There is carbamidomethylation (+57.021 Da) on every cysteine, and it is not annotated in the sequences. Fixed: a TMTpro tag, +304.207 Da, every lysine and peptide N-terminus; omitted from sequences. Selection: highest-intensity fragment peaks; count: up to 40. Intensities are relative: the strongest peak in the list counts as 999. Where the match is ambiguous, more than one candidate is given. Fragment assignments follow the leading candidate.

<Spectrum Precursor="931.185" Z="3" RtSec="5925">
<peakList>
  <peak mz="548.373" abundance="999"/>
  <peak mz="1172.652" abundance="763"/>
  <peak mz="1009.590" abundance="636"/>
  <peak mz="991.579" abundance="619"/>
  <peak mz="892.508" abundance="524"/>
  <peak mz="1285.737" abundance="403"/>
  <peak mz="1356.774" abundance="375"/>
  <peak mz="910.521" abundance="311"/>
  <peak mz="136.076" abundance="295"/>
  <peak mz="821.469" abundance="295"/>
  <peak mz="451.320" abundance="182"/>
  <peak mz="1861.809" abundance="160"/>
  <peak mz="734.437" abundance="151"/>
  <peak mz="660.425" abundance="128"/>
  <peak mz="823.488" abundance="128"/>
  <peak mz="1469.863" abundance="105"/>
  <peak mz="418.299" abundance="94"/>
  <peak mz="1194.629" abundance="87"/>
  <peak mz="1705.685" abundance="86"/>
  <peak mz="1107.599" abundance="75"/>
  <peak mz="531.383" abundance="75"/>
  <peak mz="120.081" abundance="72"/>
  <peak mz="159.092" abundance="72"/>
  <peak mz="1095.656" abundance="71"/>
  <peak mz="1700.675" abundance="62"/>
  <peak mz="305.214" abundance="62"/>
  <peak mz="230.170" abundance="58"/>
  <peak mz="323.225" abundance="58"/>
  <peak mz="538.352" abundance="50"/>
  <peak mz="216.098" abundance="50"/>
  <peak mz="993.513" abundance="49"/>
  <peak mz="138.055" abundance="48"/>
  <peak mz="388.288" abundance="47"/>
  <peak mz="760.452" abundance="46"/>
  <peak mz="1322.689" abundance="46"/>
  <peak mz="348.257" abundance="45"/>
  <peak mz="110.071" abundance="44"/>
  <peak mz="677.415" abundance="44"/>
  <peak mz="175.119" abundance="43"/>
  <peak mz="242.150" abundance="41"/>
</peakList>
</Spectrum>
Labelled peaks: 136.08 is immonium Y; 216.10 is int QS; 242.15 is int IQ; 305.21 is whole tag; 418.30 is b1; 451.32 is y1; 531.38 is b2; 548.37 is y2; 660.43 is b3; 677.42 is y3; 734.44 is y4; 821.47 is y5; 823.49 is b4; 892.51 is y6; 910.52 is b5; 991.58 is b6-H2O; 1009.59 is b6; 1107.60 is y8; 1172.65 is b7; 1194.63 is y9; 1285.74 is b8; 1322.69 is y10; 1356.77 is b9; 1469.86 is b10
Match: IIEYSVYLAIQSSQASGEPK
Match confidence: 0.99
PTMs: only the fixed ones
Share of listed intensity explained: 87%
Protein match: Host cell factor 1 (Hcfc1, D3ZN95)
Location: 1931-1950
Organism: Rattus norvegicus
Order not fixed by the main ion series: S13-Q14

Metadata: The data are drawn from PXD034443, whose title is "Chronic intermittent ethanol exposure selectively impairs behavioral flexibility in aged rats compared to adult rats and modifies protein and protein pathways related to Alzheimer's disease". The sample comes from Rattus norvegicus. Recorded for this sample: material: hippocampus; time: young adult (8 weeks old at start); tmt mix: ethanol gavage and water gavage rats; fraction: 17. Digestion of the proteins employed trypsin. Spectra from Q Exactive HF.